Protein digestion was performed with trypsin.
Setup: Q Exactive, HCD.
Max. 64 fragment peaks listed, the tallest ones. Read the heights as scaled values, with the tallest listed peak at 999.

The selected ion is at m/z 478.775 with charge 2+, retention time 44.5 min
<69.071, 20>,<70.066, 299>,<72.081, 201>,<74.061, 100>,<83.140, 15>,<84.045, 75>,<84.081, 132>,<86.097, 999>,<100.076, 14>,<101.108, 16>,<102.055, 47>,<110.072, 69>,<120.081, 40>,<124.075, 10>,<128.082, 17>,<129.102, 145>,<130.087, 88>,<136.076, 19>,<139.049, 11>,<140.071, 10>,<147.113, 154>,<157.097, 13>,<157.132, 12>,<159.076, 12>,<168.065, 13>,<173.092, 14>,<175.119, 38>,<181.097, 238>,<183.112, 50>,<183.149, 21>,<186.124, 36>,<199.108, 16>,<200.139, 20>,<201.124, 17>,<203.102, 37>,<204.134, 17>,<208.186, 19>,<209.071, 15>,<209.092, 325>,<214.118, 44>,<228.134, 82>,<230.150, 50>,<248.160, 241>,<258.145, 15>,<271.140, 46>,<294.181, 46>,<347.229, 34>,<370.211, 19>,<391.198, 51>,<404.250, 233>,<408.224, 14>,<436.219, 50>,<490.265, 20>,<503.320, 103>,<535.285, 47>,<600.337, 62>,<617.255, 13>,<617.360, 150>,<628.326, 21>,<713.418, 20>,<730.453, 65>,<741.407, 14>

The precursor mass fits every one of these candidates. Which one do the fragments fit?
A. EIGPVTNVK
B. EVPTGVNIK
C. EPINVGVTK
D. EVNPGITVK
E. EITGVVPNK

Option C. Matched b and y ions: 1 for A, 1 for B, 7 for C, 2 for D and 1 for E.

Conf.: 0.99
Peaks accounted for:
147.113 → y1 +K
248.160 → y2 +T
347.229 → y3 +V
404.250 → y4 +G
503.320 → y5 +V
617.360 → y6 +N
730.453 → y7 +I
129.102 → y1-18
130.087 → y1-17
230.150 → y2-18
600.337 → y6-17
713.418 → y7-17
209.092 → b2-18
436.219 → b4-18
535.285 → b5-18
102.055 → a1
199.108 → a2
157.097 → int VG
183.112 → int VT-18
186.124 → int NV-28
200.139 → int IN-28
201.124 → int VT
214.118 → int NV
228.134 → int IN
258.145 → int GVT
271.140 → int NVG
370.211 → int NVGV
70.066 → Imm-P
72.081 → Imm-V
74.061 → Imm-T
84.045 → Imm-E-18
84.081 → Imm-K-17
86.097 → Imm-L/I
101.108 → Imm-K